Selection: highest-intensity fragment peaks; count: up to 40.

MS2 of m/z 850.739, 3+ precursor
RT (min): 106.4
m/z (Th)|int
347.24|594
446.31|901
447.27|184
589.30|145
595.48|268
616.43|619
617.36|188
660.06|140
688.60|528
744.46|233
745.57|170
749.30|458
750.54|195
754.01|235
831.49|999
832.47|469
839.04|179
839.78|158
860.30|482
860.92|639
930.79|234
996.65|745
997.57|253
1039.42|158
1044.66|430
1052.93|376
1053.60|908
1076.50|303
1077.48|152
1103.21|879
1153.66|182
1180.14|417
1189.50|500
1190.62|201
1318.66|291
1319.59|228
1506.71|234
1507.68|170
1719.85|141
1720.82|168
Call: [TMT6plex]-EETC[Carbamidomethyl]PDDIEGMNVSQGIVTAR (prob. 0.99)
Mods: a TMT 6/10/11-plex tag on the N-terminus and carbamidomethylation on C4; Formula: C101[13C]4H173N28[15N]O40S2; Explained intensity: 70%; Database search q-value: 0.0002
Peak identities: y3 (347.24), y4 (446.31), y6 (616.43), y7 (744.46), y8 (831.49), y10 (1044.66), b3 (589.30), b4 (749.30), b7 (1076.50), b8 (1189.50), b8++ (595.48), b9 (1318.66), b9++ (660.06), b10++ (688.60), b11 (1506.71), b11++ (754.01), b13 (1719.85), b13++ (860.30), b16++ (996.65), b17++ (1052.93), y4 13C (447.27), y6 13C (617.36), y8 13C (832.47), b7 13C (1077.48), b8 13C (1190.62), b9 13C (1319.59), b11 13C (1507.68), b13 13C (1720.82)

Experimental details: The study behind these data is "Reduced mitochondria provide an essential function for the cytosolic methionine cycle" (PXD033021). Biological source: Paratrimastix pyriformis. Conditions of this sample: material: cells; tmt channels: differential centrifugation subcellular fractions (LOPIT). For digestion, trypsin was used. Recorded with CID fragmentation (instrument: Orbitrap Fusion). Fragment m/z values are accurate only to about 0.5.